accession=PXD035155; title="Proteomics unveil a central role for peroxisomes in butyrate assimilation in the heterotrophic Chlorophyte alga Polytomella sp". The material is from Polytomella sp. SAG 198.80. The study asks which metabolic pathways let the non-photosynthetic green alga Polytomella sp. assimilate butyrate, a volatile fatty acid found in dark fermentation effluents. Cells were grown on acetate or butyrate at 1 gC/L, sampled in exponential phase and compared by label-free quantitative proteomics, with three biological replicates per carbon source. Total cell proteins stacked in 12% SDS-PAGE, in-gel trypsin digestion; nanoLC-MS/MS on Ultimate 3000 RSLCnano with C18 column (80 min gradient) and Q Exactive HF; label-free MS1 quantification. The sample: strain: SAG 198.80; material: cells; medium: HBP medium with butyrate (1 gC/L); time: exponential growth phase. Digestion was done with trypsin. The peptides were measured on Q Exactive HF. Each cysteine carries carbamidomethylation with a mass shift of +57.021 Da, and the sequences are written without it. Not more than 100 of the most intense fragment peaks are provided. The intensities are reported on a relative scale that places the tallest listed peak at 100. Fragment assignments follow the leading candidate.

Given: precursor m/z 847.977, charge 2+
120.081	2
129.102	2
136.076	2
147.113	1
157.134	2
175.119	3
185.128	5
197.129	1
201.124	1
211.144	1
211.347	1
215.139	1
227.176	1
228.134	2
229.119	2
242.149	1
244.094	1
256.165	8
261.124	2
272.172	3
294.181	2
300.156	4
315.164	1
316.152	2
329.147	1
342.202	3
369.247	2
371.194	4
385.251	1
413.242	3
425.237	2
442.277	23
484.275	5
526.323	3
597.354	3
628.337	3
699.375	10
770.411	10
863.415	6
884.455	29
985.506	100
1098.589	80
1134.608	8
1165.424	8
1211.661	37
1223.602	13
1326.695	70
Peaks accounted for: y1 175.119 | y2 272.172 | y3 385.251 | y4 442.277 | y6 628.337 | y7 699.375 | y8 770.411 | y9 884.455 | y10 985.506 | y11 1098.589 | y12 1211.661 | y13 1326.695 | b2 185.128 | b3 256.165 | b4 369.247 | b5 484.275 | b6 597.354 | a2 157.134 | internal LT-H2O 197.129 | internal LD-CO 201.124 | internal LP 211.144 | internal LT 215.139 | internal LL 227.176 | internal LD 229.119 | internal ADG 244.094 | internal ALD 300.156 | internal AAAD 329.147 | internal LDL 342.202 | internal AALD 371.194
Peptide candidates:
1. LAALDLLTNAAADGLPR (confidence 99%)
Formula: C74H127N21O24 | Theoretical neutral mass: 1693.9363 Da | Bond coverage: 14 of 16 | Precursor neutral mass: 1693.939 Da | Stretches of unproven order: L1-A2, A12-D13